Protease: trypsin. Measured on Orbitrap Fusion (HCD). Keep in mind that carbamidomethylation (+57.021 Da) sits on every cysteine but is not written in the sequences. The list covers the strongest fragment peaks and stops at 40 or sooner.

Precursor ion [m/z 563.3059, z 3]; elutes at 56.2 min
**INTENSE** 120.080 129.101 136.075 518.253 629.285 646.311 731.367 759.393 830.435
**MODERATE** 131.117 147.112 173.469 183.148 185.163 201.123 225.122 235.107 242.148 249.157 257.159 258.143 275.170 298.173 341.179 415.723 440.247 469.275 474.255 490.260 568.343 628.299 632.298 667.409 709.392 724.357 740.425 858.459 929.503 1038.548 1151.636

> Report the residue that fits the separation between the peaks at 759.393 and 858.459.
Spacing 99.066 -> valine (V), residue mass 99.068.

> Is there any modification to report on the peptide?
No, none to report.

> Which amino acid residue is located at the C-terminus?
Residue: lysine (K).

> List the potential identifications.
DFKPGSVVVLQGGEQK
Probability: 0.99

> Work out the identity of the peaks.
147.11 → y1
275.17 → y2
518.25 → y5
646.31 → y6
759.39 → y7
858.46 → y8
632.30 → b6
731.37 → b7
830.44 → b8
415.72 → b8++
929.50 → b9
129.10 → y1-H2O
257.16 → y2-H2O
258.14 → y2-NH3
628.30 → y6-H2O
629.29 → y6-NH3
235.11 → a2
242.15 → int LQ
341.18 → int PGSV
440.25 → int PGSVV
120.08 → immonium F

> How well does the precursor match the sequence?
The theoretical m/z is 563.3053, which gives an error of +1.1 ppm.